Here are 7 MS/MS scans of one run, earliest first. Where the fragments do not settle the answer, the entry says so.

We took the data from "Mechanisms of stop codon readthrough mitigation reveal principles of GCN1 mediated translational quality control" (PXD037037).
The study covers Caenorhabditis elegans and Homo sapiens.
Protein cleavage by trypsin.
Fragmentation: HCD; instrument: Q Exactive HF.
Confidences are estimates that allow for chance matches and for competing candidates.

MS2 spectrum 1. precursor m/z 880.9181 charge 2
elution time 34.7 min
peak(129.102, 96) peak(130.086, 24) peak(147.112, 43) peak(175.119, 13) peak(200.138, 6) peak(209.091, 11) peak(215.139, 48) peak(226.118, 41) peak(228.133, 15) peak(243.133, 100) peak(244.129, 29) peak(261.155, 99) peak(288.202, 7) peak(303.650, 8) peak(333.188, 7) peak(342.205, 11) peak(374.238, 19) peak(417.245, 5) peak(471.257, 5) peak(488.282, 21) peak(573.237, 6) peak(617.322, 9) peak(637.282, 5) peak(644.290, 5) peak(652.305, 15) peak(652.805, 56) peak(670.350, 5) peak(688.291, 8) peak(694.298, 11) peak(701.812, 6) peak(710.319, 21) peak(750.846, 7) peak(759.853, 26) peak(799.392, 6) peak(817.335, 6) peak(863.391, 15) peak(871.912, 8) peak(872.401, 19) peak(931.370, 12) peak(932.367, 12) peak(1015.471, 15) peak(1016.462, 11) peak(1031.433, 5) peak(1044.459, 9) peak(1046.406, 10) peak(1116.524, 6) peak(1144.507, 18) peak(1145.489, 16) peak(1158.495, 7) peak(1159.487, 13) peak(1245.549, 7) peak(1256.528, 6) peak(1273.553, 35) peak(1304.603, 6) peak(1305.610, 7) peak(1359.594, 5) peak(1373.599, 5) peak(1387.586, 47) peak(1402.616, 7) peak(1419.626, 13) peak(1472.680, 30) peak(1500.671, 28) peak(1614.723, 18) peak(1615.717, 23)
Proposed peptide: LEVN(deam)GRESEEENLNK
Reliability: 90%
Runners-up: none found
Formula: C71H117N21O31
Marked peaks:
243.133,b2
261.155,y2
129.102,y1-18
652.805,y11^2
215.139,a2
1387.586,b12
147.112,y1
1273.553,b11
1472.680,a13
244.129,y2-17
1500.671,b13
759.853,y13^2
130.086,y1-17
1615.717,b14 isotope
710.319,y12^2
488.282,y4
374.238,y3
872.401,parent-17^2
1614.723,b14
1144.507,b10
228.133,internal NL
1015.471,b9
1419.626,y12
694.298,b12^2
342.205,b3
617.322,y5
871.912,parent-18^2
750.846,b13^2
1402.616,y12-17
1305.610,y11 isotope
1245.549,a11
1304.603,y11
1256.528,b11-17
799.392,b7
200.138,internal NL-28
701.812,y12-17^2
637.282,b11^2
644.290,y11-17^2
1359.594,a12
670.350,b6
471.257,y4-17

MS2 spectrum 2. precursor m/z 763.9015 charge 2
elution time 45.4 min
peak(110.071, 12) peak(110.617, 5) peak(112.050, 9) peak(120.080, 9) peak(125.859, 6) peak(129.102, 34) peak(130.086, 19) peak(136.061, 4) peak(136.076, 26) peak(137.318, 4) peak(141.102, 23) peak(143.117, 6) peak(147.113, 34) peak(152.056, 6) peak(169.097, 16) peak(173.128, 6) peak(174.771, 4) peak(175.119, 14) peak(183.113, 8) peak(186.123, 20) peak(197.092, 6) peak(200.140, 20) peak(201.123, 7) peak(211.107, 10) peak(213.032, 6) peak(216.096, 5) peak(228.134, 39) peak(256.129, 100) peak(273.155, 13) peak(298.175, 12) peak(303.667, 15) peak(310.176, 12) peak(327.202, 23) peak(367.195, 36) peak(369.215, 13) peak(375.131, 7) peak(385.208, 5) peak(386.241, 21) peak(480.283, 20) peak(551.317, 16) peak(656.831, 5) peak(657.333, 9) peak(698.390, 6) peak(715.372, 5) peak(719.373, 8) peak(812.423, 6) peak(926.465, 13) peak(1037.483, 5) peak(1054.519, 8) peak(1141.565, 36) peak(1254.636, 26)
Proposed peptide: SK(cam)LSQNNFALGYK
Reliability: 55%
Runners-up: (cam)-SKLSQNNFALGYK - 20%; other - 25%
These differ only in where the modification sits.
Marked peaks (first sequence):
256.129,b2-17
1141.565,y10
367.195,y3
129.102,y1-18
147.113,y1
1254.636,y11
136.076,imm Y
386.241,b3
480.283,y4
130.086,y1-17
551.317,y5
369.215,b3-17
926.465,y8
273.155,b2
310.176,y2
120.080,imm F
183.113,internal LS-18
1054.519,y9
201.123,internal LS
698.390,y6
812.423,y7
173.128,internal LS-28
216.096,internal SQ
715.372,b6

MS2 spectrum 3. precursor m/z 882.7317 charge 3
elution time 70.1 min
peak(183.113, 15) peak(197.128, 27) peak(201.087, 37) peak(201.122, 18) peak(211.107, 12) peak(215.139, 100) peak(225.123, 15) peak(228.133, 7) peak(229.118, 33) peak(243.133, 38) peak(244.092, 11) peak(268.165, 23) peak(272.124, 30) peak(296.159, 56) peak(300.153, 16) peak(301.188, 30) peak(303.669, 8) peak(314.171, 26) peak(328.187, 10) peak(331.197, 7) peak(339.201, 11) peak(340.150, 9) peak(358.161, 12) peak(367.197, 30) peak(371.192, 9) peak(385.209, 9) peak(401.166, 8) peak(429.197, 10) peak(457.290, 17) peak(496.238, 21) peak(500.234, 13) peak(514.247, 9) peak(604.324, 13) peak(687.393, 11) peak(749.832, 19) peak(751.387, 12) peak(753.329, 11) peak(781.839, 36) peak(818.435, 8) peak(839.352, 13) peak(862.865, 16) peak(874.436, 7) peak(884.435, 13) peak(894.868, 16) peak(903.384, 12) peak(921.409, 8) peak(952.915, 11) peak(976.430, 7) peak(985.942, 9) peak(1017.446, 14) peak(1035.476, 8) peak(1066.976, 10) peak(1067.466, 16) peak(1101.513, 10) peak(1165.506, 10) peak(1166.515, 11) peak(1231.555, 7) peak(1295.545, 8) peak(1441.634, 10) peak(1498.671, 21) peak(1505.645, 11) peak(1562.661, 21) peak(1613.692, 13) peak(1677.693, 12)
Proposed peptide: ELAAEVEVQDGPNED(-h2o)GEMFM(ox)RPGK
Reliability: 65%
Runners-up: ELAAEVEVQDGPNEDGE(-h2o)MFM(ox)RPGK - 15%; other - 20%
These differ only in where the modification sits.
Marked peaks (first sequence):
215.139,a2
296.159,b3-18
243.133,b2
201.087,internal AE
781.839,y14^2
229.118,internal EV
367.197,b4-18
272.124,internal AAE
301.188,y3
314.171,b3
496.238,b5-18
1562.661,y14
1498.671,y14-64
201.122,internal EV-28
457.290,y4
300.153,internal AEV
894.868,y16-17^2
225.123,b2-18
1017.446,y18^2
604.324,y5
1613.692,y15-64
839.352,y15^2
1677.693,y15
358.161,internal EVE
211.107,internal EV-18
751.387,y6
903.384,y16^2
1505.645,y13
753.329,y13^2
687.393,y6-64
952.915,y17^2
1166.515,y10 isotope
244.092,internal QD
429.197,internal AEVE
1101.513,y10-64
1165.506,y10
1066.976,y19^2
328.187,internal VEV
514.247,b5
371.192,internal AAEV
340.150,internal EVE-18
385.209,b4
818.435,y7-64
228.133,internal VQ

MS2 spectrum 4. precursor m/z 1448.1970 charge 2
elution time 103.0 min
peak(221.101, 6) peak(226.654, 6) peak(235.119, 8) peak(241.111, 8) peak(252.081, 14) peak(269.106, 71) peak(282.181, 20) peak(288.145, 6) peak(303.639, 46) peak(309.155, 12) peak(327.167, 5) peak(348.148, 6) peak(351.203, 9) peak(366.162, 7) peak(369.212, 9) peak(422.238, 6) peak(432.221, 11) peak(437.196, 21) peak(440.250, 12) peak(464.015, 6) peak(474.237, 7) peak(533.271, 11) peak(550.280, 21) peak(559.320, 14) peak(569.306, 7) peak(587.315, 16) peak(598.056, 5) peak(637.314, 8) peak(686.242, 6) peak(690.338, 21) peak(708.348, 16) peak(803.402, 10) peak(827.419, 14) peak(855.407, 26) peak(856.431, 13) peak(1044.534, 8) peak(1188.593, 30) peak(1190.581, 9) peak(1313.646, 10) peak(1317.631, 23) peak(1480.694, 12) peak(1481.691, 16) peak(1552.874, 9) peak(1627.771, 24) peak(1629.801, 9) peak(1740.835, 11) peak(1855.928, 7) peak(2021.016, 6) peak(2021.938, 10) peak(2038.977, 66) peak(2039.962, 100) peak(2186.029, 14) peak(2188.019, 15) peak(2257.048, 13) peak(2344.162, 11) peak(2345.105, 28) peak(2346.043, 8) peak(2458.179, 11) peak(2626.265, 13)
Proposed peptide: MHPALSAFPSN(deam)IFYEGSLQNGVTAADR at M+1
Reliability: 90%
Runners-up: none found
Formula: C128H192N34O41S
Marked peaks:
2039.962,y19
269.106,b2
1188.593,y12
2345.105,y22
855.407,b8
1627.771,y15
1317.631,y13
550.280,b5
690.338,b7-18
437.196,b4
282.181,internal PAL
708.348,b7
1481.691,y14 isotope
587.315,internal PALSAF
2188.019,b20-18
827.419,a8
2626.265,y25
1480.694,y14
440.250,internal PALSA
2458.179,y23
533.271,y5
432.221,y4
1740.835,y16
803.402,y8
2021.938,y19-18
1313.646,y25^2
369.212,internal PALS
1044.534,y10
241.111,a2
235.119,internal HP
637.314,b6
366.162,b3
348.148,b3-18

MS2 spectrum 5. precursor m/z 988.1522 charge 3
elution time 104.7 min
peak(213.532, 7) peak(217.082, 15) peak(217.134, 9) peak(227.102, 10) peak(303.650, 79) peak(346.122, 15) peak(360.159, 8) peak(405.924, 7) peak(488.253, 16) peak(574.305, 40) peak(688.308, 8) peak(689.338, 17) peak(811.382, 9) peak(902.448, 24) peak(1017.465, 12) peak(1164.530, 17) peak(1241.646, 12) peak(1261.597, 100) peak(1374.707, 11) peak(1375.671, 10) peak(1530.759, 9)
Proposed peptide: GQKPELQM(ox)LTVSEELPFDNVDGGVWR at M+2
Reliability: 90%
Runners-up: none found
Formula: C130H202N34O43S
Marked peaks:
1261.597,y11
574.305,y5
902.448,y8
689.338,y6
1164.530,y10
217.082,internal SE
346.122,internal SEE
1241.646,b11
1017.465,y9
1374.707,y12
227.102,internal PE

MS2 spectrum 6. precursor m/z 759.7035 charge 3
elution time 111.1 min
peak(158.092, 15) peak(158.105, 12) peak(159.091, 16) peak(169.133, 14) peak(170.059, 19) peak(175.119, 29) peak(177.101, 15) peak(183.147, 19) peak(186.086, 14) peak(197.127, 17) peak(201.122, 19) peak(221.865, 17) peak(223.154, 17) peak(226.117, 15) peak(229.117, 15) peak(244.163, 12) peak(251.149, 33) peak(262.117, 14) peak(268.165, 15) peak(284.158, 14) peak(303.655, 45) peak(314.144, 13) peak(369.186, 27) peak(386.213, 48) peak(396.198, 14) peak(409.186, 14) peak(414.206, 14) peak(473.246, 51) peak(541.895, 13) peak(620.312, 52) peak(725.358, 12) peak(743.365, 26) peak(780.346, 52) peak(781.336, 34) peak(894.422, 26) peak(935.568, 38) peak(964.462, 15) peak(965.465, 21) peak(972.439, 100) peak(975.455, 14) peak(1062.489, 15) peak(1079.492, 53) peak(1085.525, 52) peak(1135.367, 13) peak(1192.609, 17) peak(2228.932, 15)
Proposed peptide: HLYTLDGGDIIN(deam)ALC(cam)FSPNR
Reliability: 40%
Runners-up: other - 60%
Marked peaks:
972.439,b9
1079.492,y9
620.312,y5
1085.525,b10
780.346,y6
473.246,y4
386.213,y3
251.149,b2
175.119,y1
369.186,y3-17
894.422,b16-17^2
743.365,b6
201.122,internal LD-28
223.154,a2
964.462,y8
158.092,y1-17
229.117,internal LD
396.198,b3-18
414.206,b3
725.358,b6-18

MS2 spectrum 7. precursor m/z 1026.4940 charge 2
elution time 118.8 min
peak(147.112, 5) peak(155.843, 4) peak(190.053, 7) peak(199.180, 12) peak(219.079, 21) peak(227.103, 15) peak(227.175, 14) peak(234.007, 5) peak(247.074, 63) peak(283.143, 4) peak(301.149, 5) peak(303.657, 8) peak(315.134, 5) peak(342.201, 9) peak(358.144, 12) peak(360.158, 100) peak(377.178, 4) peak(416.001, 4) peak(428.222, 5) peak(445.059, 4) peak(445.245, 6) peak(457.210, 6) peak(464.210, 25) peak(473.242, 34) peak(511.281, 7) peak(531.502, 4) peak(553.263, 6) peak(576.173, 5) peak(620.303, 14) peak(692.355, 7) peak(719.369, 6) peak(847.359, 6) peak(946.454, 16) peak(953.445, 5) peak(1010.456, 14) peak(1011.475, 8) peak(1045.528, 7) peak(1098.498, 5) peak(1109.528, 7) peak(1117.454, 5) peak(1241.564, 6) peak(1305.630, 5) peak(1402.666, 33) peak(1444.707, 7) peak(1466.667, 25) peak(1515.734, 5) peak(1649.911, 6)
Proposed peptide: DMIILPEMVGSM(ox)VGVYN(-nh3)GK
Reliability: 75%
Runners-up: other - 25%
Marked peaks:
360.158,b3
247.074,b2
473.242,b4
1402.666,y14-64
1466.667,y14
464.210,y4
219.079,a2
946.454,y10-64
227.103,internal PE
227.175,internal II
1010.456,y10
620.303,y6
358.144,internal PEM
199.180,internal II-28
1109.528,y11
1045.528,y11-64
719.369,y7
445.245,a4
457.210,internal PEMV
147.112,y1
301.149,y3
953.445,y9